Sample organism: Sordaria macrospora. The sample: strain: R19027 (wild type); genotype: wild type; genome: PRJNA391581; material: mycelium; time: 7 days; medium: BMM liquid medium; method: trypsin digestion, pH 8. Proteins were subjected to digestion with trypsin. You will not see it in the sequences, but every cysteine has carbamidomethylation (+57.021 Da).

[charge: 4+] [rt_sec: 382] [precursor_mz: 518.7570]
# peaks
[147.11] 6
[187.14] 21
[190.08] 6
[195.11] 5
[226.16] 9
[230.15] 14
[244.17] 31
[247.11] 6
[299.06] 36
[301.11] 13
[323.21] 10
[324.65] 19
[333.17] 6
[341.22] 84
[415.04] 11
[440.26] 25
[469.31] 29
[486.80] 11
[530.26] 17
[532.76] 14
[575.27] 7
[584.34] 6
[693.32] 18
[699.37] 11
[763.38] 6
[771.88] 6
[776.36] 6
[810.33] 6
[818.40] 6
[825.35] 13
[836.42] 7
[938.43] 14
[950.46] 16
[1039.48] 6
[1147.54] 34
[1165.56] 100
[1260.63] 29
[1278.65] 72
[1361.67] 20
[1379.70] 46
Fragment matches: 147.11 -> y1; 244.17 -> y2; 341.22 -> y3; 469.31 -> y4; 584.34 -> y5; 699.37 -> y6; 836.42 -> y7; 950.46 -> y8; 532.76 -> y9(2+); 1165.56 -> y10; 1278.65 -> y11; 1379.70 -> y12; 771.88 -> y13(2+); 230.15 -> b2; 530.26 -> b5; 693.32 -> b6; 226.16 -> y2-H2O; 323.21 -> y3-H2O; 818.40 -> y7-H2O; 1147.54 -> y10-H2O; 1260.63 -> y11-H2O; 1361.67 -> y12-H2O; 763.38 -> y13-NH3(2+); 776.36 -> b7-H2O; 195.11 -> int PP; 301.11 -> int DGQ
Likeliest peptide: TKDGQYTLTNNHDDKPPK, very strong
Modifications: none
Chemical formula: C88H138N26O32
Cleavages seen: 14 of 17
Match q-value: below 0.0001
Protein's organism: Sordaria macrospora
Residues whose order the peaks leave open: T1-K2, D3-Q5